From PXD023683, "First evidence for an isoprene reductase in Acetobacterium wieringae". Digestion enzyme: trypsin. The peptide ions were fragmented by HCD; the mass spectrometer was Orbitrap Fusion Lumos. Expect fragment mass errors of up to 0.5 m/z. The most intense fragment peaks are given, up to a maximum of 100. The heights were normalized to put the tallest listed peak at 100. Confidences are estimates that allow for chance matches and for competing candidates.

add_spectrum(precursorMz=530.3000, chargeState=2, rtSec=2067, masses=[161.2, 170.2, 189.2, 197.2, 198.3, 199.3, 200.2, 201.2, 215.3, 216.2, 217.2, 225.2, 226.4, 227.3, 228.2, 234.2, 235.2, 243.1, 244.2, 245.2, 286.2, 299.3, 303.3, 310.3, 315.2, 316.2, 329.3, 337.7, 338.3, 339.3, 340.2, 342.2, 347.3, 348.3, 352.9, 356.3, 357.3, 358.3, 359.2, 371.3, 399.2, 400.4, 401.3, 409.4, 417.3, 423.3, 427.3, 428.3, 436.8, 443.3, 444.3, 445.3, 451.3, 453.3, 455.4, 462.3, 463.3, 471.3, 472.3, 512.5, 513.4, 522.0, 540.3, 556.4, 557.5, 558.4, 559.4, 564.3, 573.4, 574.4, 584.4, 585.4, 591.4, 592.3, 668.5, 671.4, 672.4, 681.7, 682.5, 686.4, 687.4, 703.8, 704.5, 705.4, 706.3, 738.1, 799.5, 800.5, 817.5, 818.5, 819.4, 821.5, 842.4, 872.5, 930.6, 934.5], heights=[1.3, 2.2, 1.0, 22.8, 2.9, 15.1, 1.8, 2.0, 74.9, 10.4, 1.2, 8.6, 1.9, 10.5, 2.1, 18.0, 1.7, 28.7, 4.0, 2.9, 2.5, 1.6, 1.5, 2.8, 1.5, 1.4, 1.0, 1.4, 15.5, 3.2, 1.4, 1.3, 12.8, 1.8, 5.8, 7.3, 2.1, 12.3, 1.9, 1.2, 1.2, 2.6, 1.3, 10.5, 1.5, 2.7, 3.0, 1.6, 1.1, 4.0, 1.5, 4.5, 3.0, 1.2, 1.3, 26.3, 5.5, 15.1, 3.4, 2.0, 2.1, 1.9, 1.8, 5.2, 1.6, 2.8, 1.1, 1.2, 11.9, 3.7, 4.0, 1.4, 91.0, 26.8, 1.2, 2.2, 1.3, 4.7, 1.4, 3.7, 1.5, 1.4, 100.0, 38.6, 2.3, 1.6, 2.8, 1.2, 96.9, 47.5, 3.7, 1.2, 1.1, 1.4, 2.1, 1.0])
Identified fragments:
  234.2 y2
  347.3 y3
  462.3 y4
  591.4 y5
  704.5 y6
  352.9 y6++
  817.5 y7
  409.4 y7++
  930.6 y8
  243.1 b2
  356.3 b3
  445.3 y4-NH3
  573.4 y5-H2O
  686.4 y6-H2O
  799.5 y7-H2O
  225.2 b2-H2O
  338.3 b3-H2O
  451.3 b4-H2O
  215.3 a2
  357.3 b3 iso1
  463.3 y4 iso1
  592.3 y5 iso1
  705.4 y6 iso1
  818.5 y7 iso1
Ranked matches:
  EILLEDISK - 0.99
Modified residues: none
Formula: C47H82N10O17
Mass error: -0.5 ppm
Matched intensity: 75%
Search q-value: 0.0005
Neutral mass: 1058.585 Da